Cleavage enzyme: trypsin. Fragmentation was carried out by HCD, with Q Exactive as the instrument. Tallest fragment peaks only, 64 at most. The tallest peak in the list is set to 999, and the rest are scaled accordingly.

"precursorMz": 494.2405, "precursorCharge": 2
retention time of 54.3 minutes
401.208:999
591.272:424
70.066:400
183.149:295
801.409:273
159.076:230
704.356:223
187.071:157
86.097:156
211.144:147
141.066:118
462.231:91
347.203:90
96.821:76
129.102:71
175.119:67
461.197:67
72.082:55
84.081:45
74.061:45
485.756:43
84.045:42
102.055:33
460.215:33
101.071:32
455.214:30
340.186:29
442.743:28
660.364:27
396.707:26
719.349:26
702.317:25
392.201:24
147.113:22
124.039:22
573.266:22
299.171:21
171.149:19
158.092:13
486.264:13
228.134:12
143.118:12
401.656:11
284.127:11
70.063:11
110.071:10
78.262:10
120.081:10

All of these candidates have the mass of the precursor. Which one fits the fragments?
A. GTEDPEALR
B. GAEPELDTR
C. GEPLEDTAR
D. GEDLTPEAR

The peptide is GEPLEDTAR (C). Matching the b and y ions to the spectrum gives 2 for A, 1 for B, 9 for C and 4 for D.

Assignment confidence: very strong
Peak identities:
175.119 → y1
347.203 → y3
462.231 → y4
591.272 → y5
704.356 → y6
801.409 → y7
401.208 → y7^2+
187.071 → b2
284.127 → b3
158.092 → y1-17
573.266 → y5-18
392.201 → y7-18^2+
159.076 → a2
183.149 → internal PL-28
211.144 → internal PL
340.186 → internal EPL
455.214 → internal PLED
70.066 → Imm-P
74.061 → Imm-T
84.045 → Imm-E-18
86.097 → Imm-L/I
102.055 → Imm-E